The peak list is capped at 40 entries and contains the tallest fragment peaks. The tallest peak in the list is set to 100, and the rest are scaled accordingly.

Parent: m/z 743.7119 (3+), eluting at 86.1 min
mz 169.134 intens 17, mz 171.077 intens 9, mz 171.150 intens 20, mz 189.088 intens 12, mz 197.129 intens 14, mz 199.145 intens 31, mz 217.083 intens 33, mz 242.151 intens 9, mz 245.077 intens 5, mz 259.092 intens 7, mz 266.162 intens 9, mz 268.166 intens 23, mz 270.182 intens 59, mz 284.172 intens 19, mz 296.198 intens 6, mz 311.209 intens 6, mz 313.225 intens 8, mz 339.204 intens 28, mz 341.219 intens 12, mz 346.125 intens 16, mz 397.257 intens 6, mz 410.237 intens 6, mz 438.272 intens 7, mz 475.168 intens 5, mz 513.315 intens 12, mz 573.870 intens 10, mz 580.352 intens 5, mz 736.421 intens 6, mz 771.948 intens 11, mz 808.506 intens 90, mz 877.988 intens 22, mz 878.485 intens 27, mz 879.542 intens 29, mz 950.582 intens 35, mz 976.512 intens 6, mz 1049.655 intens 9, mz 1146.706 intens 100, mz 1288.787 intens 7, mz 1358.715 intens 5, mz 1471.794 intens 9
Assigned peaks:
| m/z | ion |
|---|---|
| 284.172 | y2 |
| 397.257 | y3 |
| 736.421 | y12++ |
| 771.948 | y13++ |
| 877.988 | y15++ |
| 217.083 | b2 |
| 346.125 | b3 |
| 475.168 | b4 |
| 266.162 | y2-H2O |
| 189.088 | a2 |
| 878.485 | y15++ isotope |
Best match: TDEEPDAPFRYEAVIVIHK
Reliability: strong, 90%
PTMs: none | Calculated monoisotopic mass: 2228.1113 Da | Share of listed intensity explained: 22% | Bonds covered: 7 of 18 | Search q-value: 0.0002 | Source protein: Transferrin (692564, O97158) | Location: 98-116 | Protein's organism: Bombyx mori | Order not fixed by the main ion series: T1-D2, P5-D6, P8-V16, H18-K19
Probably co-isolated: VVAAPVAAPVVPVAAR (2+), giving b2 199.145, b3 270.182, b4 341.219, b5 438.272, y5 513.315, y8 808.506, y9 879.542, y10 950.582, y11 1049.655, y12 1146.706

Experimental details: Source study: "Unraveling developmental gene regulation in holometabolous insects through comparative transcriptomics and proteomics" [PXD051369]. In terms of species, the sample is from Bombyx mori. Sample conditions: material: whole animal; time: pupa, day 3 post-pupation; stage: pupa. Enzyme used for proteolysis: trypsin. Run on Orbitrap Exploris 480, fragmented with HCD.